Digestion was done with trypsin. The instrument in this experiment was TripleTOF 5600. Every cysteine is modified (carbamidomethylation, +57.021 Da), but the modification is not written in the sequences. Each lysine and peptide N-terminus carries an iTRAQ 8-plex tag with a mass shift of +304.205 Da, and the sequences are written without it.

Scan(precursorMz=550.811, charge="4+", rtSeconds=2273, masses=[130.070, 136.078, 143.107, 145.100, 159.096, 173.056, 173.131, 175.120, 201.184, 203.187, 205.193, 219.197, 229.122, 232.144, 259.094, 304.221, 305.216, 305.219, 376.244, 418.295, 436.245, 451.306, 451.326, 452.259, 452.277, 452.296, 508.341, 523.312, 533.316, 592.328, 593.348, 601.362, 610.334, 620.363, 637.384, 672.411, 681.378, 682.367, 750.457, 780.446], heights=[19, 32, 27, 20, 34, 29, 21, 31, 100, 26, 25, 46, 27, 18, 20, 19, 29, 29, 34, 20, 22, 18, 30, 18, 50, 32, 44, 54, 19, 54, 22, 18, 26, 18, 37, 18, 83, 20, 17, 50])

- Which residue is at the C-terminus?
  K, lysine.

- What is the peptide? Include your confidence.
  FASAVLDGGQISIEGK
Reliability: 99%

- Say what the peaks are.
  451.31	y1
452.28	b1
508.34	y2
523.31	b2
592.33	b3-H2O
610.33	b3
620.36	y3-NH3
637.38	y3
681.38	b4
750.46	y4
780.45	b5